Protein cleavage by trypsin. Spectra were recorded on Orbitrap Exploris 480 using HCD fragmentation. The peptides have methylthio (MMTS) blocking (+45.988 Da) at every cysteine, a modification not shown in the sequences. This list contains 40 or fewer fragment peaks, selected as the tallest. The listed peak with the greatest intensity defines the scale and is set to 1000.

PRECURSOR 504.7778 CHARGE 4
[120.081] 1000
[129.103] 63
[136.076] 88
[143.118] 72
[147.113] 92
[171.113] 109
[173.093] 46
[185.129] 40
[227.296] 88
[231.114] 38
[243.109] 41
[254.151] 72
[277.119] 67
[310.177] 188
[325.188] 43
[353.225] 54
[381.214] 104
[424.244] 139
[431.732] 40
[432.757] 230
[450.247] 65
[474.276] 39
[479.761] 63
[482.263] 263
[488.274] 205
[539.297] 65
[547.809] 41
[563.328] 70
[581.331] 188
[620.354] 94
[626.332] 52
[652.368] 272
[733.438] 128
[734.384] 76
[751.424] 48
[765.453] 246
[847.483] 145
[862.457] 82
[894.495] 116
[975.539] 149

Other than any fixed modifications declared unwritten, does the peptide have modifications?
None to report.

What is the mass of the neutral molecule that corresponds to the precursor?
Applying (m/z − 1.00728) × 4 yields 2015.082 Da.

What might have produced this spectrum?
LGAAHLGLNQFELAVTAYK, probability 99%

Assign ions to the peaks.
{"imm(F)": 120.081, "y6": 652.368, "y4": 482.263, "y7": 765.453, "b10^2": 488.274, "y2": 310.177, "y5": 581.331, "b10": 975.539, "b9": 847.483, "b9^2": 424.244, "b8": 733.438, "y8": 894.495, "b2": 171.113, "y3": 381.214, "b7": 620.354, "y1": 147.113, "imm(Y)": 136.076, "a2": 143.118, "b6": 563.328, "int(FE)": 277.119, "b5": 450.247, "y1-H2O": 129.103, "b10-NH3^2": 479.761, "b12^2": 626.332, "int(TA)": 173.093, "int(NQ)": 243.109, "int(LA)": 185.129}

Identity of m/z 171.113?
The peak at m/z 171.113 is assigned to b2, which represents the first 2 residues (LG), charge 1+.

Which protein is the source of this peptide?
Hsp70-Hsp90 organizing protein 1 (HOP1, Q9LNB6), residues 76 to 94; it is shared, with other genes numbering 1.

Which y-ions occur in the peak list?
y1, y2, y3, y4, y5, y6, y7 and y8.